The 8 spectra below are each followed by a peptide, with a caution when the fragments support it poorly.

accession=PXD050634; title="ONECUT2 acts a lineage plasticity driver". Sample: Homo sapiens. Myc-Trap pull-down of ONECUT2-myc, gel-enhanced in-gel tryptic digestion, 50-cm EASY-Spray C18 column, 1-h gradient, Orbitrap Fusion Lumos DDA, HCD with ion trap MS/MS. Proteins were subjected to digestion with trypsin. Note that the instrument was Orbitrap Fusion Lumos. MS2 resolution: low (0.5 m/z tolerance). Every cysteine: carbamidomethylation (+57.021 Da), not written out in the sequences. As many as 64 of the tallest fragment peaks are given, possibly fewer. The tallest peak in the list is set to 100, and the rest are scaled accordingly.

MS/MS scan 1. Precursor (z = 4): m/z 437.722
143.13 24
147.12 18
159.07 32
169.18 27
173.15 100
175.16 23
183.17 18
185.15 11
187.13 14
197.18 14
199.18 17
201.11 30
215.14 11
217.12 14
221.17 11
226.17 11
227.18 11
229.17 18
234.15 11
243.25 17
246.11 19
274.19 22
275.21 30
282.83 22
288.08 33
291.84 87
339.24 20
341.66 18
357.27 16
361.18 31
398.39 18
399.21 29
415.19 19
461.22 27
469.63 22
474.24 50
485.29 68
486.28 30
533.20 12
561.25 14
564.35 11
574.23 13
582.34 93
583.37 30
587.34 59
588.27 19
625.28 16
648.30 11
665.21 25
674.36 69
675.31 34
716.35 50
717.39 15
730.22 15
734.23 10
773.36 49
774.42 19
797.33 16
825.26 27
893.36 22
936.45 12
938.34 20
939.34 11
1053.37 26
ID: LCYHFGCLDPPLKK (prob. 0.99)
Theoretical neutral mass: 1746.8586 Da; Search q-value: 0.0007; Measured neutral mass: 1746.859 Da
Labelled peaks:
147.12	y1
243.25	y4^2
246.11	a2
274.19	b2
275.21	y2
288.08	b4^2
291.84	y5^2
361.18	b5^2
469.63	b7^2
485.29	y4
486.28	y4 iso1
564.35	y5-18
574.23	b4
582.34	y5
583.37	y5 iso1
938.34	b7
939.34	b7 iso1

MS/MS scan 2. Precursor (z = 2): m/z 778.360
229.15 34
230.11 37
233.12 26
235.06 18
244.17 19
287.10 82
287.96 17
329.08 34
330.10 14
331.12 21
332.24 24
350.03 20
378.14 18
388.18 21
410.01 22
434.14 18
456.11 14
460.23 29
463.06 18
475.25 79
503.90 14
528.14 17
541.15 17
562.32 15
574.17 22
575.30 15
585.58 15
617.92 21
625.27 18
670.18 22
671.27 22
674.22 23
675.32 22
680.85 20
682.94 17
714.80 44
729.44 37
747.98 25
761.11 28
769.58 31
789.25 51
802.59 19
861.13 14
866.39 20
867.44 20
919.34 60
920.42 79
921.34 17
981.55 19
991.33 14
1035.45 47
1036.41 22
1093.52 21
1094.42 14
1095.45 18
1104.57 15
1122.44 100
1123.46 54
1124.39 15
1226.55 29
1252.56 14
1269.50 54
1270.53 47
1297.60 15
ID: (+42.01)-MIFSDMNTVSGSPK (prob. 0.99)
Theoretical neutral mass: 1554.7058 Da; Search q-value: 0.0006; Measured neutral mass: 1554.705 Da
Labelled peaks:
244.17	y2
287.10	b2
331.12	y3
388.18	y4
434.14	b3
475.25	y5
574.17	y6
675.32	y7
769.58	prec-18^2
789.25	y8
920.42	y9
921.34	y9 iso1
1035.45	y10
1036.41	y10 iso1
1122.44	y11
1123.46	y11 iso1
1269.50	y12
1270.53	y12 iso1

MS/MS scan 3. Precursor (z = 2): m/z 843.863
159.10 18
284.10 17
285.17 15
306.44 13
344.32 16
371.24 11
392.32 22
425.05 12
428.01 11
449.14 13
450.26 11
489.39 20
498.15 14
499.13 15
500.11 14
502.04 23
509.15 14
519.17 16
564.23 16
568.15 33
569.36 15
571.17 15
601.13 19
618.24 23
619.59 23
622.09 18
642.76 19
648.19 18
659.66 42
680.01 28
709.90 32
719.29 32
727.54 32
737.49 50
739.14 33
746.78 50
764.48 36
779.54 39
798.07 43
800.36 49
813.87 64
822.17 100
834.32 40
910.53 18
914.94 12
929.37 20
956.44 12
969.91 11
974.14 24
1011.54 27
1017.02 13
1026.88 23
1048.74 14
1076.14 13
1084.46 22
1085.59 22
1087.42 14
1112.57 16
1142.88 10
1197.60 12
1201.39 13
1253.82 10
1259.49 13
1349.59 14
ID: MAAPGSCALWSYCGR (prob. 0.90)
Theoretical neutral mass: 1685.7113 Da; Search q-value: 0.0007; Measured neutral mass: 1685.711 Da
Labelled peaks:
159.10	Imm-W
371.24	b4
392.32	y3
428.01	b5
1259.49	y10

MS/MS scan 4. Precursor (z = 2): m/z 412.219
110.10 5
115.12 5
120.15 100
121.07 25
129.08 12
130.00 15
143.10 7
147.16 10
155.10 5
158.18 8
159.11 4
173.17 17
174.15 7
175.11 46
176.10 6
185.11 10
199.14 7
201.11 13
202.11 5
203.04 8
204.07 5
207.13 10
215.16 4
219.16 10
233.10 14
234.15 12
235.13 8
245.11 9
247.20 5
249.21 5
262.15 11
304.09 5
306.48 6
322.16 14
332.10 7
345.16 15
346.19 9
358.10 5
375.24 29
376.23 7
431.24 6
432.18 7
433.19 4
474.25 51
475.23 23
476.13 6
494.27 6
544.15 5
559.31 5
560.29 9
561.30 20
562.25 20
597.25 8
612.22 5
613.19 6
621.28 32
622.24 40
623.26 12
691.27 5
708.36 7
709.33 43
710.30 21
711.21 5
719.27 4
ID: DSFVLSR (prob. 0.99)
Theoretical neutral mass: 822.4236 Da; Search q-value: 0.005; Measured neutral mass: 822.423 Da
Labelled peaks:
120.15	Imm-F
175.11	y1
185.11	b2-18
203.04	b2
245.11	y2-17
262.15	y2
322.16	a3
332.10	b3-18
375.24	y3
376.23	y3 iso1
431.24	b4-18
474.25	y4
562.25	b5
621.28	y5
708.36	y6

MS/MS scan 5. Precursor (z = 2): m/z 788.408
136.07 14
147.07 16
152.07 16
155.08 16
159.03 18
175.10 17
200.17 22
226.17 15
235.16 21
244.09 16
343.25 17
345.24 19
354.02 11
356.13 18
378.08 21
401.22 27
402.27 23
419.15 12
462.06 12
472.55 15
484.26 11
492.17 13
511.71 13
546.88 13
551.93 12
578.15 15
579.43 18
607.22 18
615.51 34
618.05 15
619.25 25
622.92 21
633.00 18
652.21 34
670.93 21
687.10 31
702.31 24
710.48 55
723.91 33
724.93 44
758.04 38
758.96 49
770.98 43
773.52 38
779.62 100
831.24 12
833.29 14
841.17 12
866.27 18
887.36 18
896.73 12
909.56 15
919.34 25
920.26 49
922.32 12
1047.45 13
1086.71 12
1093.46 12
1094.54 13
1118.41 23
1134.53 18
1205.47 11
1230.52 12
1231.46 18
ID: TGGKEAASGTTPQKSR (prob. 0.90)
Theoretical neutral mass: 1574.8012 Da; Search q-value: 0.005; Measured neutral mass: 1574.801 Da
Labelled peaks:
159.03	b2
175.10	y1
244.09	y2-18
615.51	y5 or b7
702.31	b8
779.62	prec-18^2

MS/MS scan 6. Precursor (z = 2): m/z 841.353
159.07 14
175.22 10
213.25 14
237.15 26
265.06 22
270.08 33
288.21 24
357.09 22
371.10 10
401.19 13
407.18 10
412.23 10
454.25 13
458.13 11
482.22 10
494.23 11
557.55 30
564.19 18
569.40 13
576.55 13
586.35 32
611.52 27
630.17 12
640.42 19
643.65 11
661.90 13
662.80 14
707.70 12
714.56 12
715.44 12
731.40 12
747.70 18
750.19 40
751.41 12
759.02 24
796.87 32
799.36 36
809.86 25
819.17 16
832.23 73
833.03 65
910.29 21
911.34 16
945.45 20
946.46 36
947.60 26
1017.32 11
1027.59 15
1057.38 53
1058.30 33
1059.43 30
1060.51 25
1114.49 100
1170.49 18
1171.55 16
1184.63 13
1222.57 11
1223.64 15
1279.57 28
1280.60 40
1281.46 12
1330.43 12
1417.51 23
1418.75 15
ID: TYSCIFCPESFDR (prob. 0.99)
Theoretical neutral mass: 1680.6912 Da; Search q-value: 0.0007; Measured neutral mass: 1680.691 Da
Labelled peaks:
175.22	y1
237.15	a2
265.06	b2
494.23	b4-18
750.19	y6
832.23	prec-18^2
910.29	y7
1057.38	y8
1058.30	y8 iso1
1170.49	y9
1171.55	y9 iso1
1330.43	y10
1417.51	y11

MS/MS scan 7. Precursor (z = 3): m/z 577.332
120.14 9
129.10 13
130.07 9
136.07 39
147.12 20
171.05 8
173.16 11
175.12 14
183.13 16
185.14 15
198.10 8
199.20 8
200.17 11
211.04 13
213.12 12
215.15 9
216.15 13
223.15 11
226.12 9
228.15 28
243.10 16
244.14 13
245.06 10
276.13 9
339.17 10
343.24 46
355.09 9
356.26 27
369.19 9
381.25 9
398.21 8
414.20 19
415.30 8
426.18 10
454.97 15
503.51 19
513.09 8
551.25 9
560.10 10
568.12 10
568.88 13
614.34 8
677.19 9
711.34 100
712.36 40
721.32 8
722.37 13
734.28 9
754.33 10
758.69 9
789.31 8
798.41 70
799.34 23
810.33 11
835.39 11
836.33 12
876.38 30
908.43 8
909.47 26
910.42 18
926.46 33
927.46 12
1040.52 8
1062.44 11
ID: no peptide assigned
Measured neutral mass: 1728.974 Da

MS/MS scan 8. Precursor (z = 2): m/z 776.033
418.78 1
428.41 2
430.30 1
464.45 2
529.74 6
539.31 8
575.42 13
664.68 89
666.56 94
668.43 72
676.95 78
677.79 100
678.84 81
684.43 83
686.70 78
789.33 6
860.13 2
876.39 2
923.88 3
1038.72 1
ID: none found
Measured neutral mass: 1550.051 Da